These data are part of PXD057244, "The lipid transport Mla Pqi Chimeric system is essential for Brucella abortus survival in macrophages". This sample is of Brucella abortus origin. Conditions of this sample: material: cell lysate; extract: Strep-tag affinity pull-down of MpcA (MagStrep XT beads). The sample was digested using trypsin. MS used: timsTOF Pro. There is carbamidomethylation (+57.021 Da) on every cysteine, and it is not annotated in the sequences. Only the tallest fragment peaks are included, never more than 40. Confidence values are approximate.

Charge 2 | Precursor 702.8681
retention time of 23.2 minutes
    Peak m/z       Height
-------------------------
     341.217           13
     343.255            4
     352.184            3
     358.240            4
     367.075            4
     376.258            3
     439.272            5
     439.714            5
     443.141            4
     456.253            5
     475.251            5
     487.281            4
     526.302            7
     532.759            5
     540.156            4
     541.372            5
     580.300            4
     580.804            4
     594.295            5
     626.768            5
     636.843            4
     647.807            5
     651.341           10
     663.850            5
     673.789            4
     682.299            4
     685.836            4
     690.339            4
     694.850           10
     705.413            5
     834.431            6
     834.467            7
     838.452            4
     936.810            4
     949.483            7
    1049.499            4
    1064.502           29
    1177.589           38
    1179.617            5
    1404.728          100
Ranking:
#1 NLIDDEDTITKK: confident, 99%
Modifications: none; Chemical formula: C59H101N15O24; Bond coverage: 6 of 11; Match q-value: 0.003; From protein: Tryptophan--tRNA ligase (trpS, Q57FN2); Species: Brucella abortus; Measured neutral mass: 1403.722 Da; Termini: one end was not made by the enzyme; Order not shown by the fragments: N1-L2, D7-I9, T10-K12
Peaks accounted for: y3 376.258, y6 705.413, y7 834.467, y8 949.483, y8^2+ 475.251, y9 1064.502, y9^2+ 532.759, y10 1177.589, b3 341.217, b4 456.253, y3-H2O 358.240, y10-H2O^2+ 580.300, y11-H2O^2+ 636.843, b6-H2O 682.299, precursor 1404.728, y10-H2O^2+ M+1 580.804